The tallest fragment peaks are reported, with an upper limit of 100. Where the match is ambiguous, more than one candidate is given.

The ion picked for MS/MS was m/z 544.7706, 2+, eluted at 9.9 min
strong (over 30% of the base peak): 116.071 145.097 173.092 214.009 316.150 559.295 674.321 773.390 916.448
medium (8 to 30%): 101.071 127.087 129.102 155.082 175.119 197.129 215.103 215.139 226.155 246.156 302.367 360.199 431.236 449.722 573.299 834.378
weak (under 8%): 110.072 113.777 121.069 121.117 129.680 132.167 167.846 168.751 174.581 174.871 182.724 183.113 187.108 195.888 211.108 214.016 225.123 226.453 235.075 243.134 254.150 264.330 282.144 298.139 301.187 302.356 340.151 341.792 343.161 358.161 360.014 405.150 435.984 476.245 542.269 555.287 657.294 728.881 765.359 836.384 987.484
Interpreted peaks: {"175.119": "y1", "246.156": "y2", "360.199": "y3", "431.236": "y4", "559.295": "y5", "674.321": "y6", "773.390": "y7", "916.448": "y8", "987.484": "y9", "173.092": "b2", "316.150": "b3", "542.269": "y5-NH3", "657.294": "y6-NH3", "449.722": "y8-H2O²⁺", "155.082": "b2-H2O", "298.139": "b3-H2O", "145.097": "a2", "187.108": "int AE(me)-CO", "215.103": "int AE(me)", "215.139": "int E(me)V-CO", "225.123": "int E(me)V-H2O", "243.134": "int E(me)V", "340.151": "int E(me)VD-H2O", "343.161": "int VDQ", "358.161": "int E(me)VD", "101.071": "immonium Q"}
Likeliest peptide: TAE(me)VDQANAR
Confidence in the match: 0.90
Also possible: nothing close
Modified residues: methylation on E3
Monoisotopic mass: 1087.5258 Da
Intensity explained: 64%
Cleavages seen: 9 of 9
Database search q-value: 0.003
Order not shown by the fragments: none

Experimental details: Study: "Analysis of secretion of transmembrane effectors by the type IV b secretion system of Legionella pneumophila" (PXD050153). Species: Legionella pneumophila. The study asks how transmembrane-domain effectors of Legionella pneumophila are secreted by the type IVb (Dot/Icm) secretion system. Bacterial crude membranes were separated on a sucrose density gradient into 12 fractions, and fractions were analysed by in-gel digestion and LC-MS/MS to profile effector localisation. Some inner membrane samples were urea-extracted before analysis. Protease for the digest: trypsin. These are HCD spectra acquired on Q Exactive.